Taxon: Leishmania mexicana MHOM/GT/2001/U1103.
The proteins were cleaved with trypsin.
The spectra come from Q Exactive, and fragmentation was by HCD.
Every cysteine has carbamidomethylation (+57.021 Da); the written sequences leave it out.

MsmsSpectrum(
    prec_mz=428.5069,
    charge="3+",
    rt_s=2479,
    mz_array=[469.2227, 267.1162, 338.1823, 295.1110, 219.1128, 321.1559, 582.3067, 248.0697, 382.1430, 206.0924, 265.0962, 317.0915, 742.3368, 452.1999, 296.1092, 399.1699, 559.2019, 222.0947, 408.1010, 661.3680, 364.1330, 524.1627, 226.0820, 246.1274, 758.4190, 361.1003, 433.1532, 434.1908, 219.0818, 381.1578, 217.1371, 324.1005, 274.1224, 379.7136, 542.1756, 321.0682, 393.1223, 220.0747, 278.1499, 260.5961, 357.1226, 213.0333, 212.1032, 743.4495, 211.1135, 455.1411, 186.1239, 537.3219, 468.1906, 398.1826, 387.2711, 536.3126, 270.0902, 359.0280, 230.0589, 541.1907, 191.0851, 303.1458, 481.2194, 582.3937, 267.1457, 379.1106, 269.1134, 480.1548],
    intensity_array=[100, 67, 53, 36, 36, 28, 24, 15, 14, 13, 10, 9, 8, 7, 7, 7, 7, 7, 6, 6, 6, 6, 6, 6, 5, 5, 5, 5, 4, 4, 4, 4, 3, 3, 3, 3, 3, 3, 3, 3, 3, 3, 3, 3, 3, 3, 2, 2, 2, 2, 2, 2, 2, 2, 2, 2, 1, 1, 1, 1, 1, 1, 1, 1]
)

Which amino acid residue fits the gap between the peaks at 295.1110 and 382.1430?
A residue mass of 87.0320, that of serine (S), matches the observed gap of 87.0320.

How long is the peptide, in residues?
The peptide is 9 residues long.

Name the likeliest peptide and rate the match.
1) YMSCCLMYR (prob. 99%)

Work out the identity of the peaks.
int MS-CO (191.09) | int MS (219.08) | int SC-CO (220.07) | int SC-H2O (230.06) | int CL-CO (246.13) | int SC (248.07) | a2 (267.12) | int CL (274.12) | b2 (295.11) | int CC (321.07) | y2-NH3 (321.16) | y2 (338.18) | int MSC-H2O (361.10) | b3-H2O (364.13) | int MSC (379.11) | b3 (382.14) | int SCC (408.10) | y3-NH3 (452.20) | y3 (469.22) | b4-H2O (524.16) | b4 (542.18) | y4 (582.31) | y5 (742.34)

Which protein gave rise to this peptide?
Tubulin alpha chain (LMXM_13_0280, E9AP62), residues 409 to 417; it is shared, with other genes numbering 1.